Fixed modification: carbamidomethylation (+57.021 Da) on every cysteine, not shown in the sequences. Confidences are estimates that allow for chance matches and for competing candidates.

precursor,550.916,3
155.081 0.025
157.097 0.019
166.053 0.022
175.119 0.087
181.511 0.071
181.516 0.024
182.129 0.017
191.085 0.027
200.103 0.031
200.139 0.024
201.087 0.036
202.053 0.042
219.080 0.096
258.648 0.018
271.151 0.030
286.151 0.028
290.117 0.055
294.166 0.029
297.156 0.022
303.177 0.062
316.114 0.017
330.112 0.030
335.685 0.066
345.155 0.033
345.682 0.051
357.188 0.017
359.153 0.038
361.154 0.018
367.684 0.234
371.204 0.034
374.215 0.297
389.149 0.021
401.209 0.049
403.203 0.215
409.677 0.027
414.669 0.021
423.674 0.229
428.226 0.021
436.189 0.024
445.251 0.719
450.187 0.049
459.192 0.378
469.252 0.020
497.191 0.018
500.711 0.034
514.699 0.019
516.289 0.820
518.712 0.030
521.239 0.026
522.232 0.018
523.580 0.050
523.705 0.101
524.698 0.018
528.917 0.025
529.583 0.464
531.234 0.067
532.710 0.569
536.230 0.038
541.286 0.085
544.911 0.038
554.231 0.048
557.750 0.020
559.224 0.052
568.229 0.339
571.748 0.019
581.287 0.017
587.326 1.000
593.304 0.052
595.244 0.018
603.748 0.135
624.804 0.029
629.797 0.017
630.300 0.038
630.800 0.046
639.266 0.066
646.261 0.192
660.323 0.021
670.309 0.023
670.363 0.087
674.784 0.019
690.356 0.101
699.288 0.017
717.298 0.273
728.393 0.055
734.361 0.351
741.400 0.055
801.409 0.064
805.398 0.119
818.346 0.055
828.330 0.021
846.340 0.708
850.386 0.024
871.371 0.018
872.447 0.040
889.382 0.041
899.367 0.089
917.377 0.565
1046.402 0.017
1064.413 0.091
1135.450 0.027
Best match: NRMEDAEAM(ox)AAAAQR (confidence 0.99)
Modifications: oxidation on M9 | Theoretical neutral mass: 1649.7250 Da | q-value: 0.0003 | From protein: Uncharacterized protein (CHLRE_09g389150v5, A0A2K3DDM6) | Residues whose order the peaks leave open: N1-R2, M3-E4
Matched peaks:
y1	175.119
internal AM(ox)-CO	191.085
internal AQ	200.103
internal AE	201.087
internal AM(ox)	219.080
y5 2+	258.648
b2	271.151
y2-NH3	286.151
internal AM(ox)A	290.117
y6 2+	294.166
y2	303.177
internal EDA	316.114
y7-CH4SO 2+	335.685
y3-NH3	357.188
b6 2+	359.153
internal AM(ox)AA	361.154
y7 2+	367.684
y8-CH4SO 2+	371.204
y3	374.215
y8 2+	403.203
b7-H2O 2+	414.669
b7 2+	423.674
y4-NH3	428.226
y4	445.251
b8-H2O 2+	450.187
b8 2+	459.192
y5	516.289
b9-H2O 2+	523.705
precursor-CH4SO 3+	529.583
b4	531.234
b9 2+	532.710
precursor-H2O 3+	544.911
b10-H2O 2+	559.224
b10 2+	568.229
y6	587.326
b11 2+	603.748
b12 2+	639.266
b5	646.261
y7-CH4SO	670.363
b13 2+	674.784
b6-H2O	699.288
b6	717.298
y7	734.361
y8-CH4SO	741.400
y8	805.398
a7	818.346
b7-H2O	828.330
b7	846.340
a8	889.382
b8-H2O	899.367
b8	917.377
b9-H2O	1046.402
b9	1064.413
b10	1135.450

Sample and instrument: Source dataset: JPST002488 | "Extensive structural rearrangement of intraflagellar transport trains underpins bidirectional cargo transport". Organism: Chlamydomonas reinhardtii. Sample details: strain: CC-4422 (dhc1b-3, mt+); genotype: dhc1b-3 temperature-sensitive dynein-2 heavy chain mutant; material: cilia; treatment: 34 °C for 10 hours, in situ DSSO cross-linking; medium: Tris-acetate-phosphate (TAP); extract: DSSO cross-linked peptides, size exclusion chromatography fraction; fraction: SEC B12. The enzyme used for digestion was trypsin. Acquisition was done on Orbitrap Eclipse.